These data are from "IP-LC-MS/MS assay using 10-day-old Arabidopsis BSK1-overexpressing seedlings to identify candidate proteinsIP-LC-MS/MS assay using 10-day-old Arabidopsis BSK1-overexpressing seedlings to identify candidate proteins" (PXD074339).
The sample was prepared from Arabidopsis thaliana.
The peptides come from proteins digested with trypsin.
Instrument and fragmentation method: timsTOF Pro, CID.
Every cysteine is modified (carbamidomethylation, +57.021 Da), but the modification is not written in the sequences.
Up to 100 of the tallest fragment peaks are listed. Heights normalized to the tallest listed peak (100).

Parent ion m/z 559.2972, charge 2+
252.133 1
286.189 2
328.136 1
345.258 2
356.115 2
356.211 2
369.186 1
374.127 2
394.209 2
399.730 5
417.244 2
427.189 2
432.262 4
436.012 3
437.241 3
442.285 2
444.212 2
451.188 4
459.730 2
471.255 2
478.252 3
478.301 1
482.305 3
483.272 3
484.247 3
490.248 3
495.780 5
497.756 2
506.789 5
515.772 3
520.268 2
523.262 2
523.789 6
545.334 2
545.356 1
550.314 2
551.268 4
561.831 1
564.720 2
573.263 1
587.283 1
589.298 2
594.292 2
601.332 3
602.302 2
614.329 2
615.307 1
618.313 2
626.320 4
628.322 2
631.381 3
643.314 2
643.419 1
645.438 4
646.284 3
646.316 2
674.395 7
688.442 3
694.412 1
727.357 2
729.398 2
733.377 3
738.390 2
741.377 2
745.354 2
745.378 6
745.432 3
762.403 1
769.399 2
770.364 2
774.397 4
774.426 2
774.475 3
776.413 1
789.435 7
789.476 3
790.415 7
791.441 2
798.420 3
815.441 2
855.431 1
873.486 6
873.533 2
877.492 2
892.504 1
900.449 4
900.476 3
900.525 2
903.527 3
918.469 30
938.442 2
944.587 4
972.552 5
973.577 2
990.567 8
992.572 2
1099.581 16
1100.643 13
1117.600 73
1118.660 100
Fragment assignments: 432.26 = y3 +EKR, 545.33 = y4 +I, 674.40 = y5 +E, 789.44 = y6 +D, 918.47 = y7 +E, 459.73 = y7++, 523.79 = y8++ +K, 444.21 = b4, 573.26 = b5 +E, 286.19 = y2-NH3, 900.45 = y7-H2O, 427.19 = b4-NH3, 1117.60 = prec
Sequences that fit:
- AKEDEIEKR	90%
Modifications: none | Chemical formula: C46H80N14O18 | Intensity explained: 29% | Backbone bonds with an ion: 6 of 8 | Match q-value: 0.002 | Measured neutral mass: 1116.580 Da | Residues the ladder does not order: E7-R9